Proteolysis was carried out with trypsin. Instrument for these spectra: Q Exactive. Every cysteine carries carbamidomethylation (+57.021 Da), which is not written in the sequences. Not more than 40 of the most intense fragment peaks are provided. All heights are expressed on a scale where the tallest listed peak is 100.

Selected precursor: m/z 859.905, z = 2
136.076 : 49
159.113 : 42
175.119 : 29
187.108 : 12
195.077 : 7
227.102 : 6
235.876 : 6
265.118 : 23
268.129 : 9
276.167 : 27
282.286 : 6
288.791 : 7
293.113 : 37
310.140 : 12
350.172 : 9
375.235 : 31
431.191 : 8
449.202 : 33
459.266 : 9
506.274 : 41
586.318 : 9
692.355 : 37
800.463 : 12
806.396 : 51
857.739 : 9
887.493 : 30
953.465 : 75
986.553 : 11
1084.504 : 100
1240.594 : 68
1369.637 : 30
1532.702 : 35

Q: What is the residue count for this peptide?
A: A total of 13 residues.

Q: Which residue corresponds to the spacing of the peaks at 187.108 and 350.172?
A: Here the gap is 163.064, a match for tyrosine (Y) with its residue mass of 163.063.

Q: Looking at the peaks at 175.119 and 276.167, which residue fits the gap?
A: Peak-to-peak difference 101.048; matches threonine (T), residue mass 101.048.

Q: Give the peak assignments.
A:
175.119 → y1 +R
276.167 → y2 +T
375.235 → y3 +V
506.274 → y4 +M
692.355 → y5 +W
806.396 → y6 +N
953.465 → y7 +F
1084.504 → y8 +M
1240.594 → y9 +K(fo)
1369.637 → y10 +E
1532.702 → y11 +Y
187.108 → b2 +SV
350.172 → b3 +Y
159.113 → a2
265.118 → internal YE-28
293.113 → internal YE
431.191 → internal YEK(fo)-18
449.202 → internal YEK(fo)
136.076 → imm. Y

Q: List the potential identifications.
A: SVYEK(fo)MFNWMVTR
Estimated probability: 0.90
Also possible: none found

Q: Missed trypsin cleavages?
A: Count: 0.

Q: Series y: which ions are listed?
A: y1, y2, y3, y4, y5, y6, y7, y8, y9, y10 and y11.